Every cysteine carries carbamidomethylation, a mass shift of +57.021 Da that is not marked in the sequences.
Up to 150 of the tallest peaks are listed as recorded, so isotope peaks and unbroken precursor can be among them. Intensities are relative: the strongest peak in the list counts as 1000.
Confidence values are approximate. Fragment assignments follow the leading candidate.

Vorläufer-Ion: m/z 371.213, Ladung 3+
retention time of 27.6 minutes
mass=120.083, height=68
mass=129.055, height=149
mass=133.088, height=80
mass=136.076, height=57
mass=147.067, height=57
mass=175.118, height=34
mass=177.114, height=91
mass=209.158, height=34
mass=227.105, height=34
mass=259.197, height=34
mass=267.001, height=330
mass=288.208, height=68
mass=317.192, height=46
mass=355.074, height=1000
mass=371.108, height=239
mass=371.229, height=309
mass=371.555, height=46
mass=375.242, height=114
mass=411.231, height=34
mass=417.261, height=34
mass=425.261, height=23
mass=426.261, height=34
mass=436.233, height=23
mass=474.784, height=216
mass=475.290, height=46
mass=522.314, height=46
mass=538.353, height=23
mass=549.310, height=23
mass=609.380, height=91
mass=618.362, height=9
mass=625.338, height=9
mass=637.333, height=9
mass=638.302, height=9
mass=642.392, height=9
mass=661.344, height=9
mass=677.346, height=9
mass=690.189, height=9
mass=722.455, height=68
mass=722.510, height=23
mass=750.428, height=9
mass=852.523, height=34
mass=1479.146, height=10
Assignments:
  136.076 Imm-Y
  175.118 y1+
  288.208 y2+
  417.261 y7-H2O++
  425.261 y3+
  426.261 y7++
  474.784 y8++
  475.290 y8++ isotope
  538.353 y4+
  609.380 y5+
  722.455 y6+
Best hit: YPELALHLR
Conf.: very strong
PTMs: none
Molecular formula: C52H82N14O13
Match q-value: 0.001
Protein's organism: Cicer arietinum
Measured neutral mass: 1110.617 Da
Residues the ladder does not order: none

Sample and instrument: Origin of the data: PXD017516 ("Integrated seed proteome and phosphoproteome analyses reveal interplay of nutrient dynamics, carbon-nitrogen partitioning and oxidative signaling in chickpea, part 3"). Sample: Cicer arietinum. The peptides result from digestion with trypsin. Note that the instrument was TripleTOF 6600.